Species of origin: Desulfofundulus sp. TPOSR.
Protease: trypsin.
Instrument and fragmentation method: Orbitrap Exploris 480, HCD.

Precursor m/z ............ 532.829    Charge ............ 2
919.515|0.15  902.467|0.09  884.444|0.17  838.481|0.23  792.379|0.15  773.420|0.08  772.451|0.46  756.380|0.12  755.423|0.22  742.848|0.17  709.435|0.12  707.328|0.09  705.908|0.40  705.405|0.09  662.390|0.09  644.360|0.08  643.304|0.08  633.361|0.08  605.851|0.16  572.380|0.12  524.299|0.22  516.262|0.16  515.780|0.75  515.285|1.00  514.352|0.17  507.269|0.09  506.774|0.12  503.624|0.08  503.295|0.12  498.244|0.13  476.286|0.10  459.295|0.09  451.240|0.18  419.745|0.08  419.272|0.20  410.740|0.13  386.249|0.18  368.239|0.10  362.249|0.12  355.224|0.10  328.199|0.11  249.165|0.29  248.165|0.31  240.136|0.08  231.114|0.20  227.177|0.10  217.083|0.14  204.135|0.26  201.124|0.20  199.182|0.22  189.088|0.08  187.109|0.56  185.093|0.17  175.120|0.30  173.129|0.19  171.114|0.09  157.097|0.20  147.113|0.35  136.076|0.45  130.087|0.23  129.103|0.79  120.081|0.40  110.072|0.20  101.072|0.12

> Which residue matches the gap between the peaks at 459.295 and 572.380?
A residue mass of 113.084, that of leucine or isoleucine (L/I), matches the observed gap of 113.085.

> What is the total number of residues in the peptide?
Residue count: 10.

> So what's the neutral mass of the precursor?
That works out to 1063.643 Da: (m/z − 1.00728) × 2.

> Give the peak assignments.
m/z 147.113: y1
m/z 204.135: y2
m/z 459.295: y5
m/z 572.380: y6
m/z 709.435: y7
m/z 355.224: y7^2+
m/z 838.481: y8
m/z 419.745: y8^2+
m/z 476.286: y9^2+
m/z 227.177: b2
m/z 129.103: y1-18
m/z 130.087: y1-17
m/z 187.109: y2-17
m/z 328.199: y4-18
m/z 410.740: y8-18^2+
m/z 199.182: a2
m/z 110.072: H immonium

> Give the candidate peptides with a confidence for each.
LLEHILAAGK
Assignment confidence: 99%
Other candidates: none in contention

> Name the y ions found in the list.
y1, y2, y5, y6, y7, y8 and y9.

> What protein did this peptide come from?
DEAD/DEAH box helicase (SAMN02745219_00269, A0A1M6B103, Desulfofundulus thermosubterraneus), residues 82 to 91.

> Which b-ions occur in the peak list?
b2.

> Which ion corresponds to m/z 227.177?
The peak at m/z 227.177 is b2: the first 2 residues (LL), charge 1+.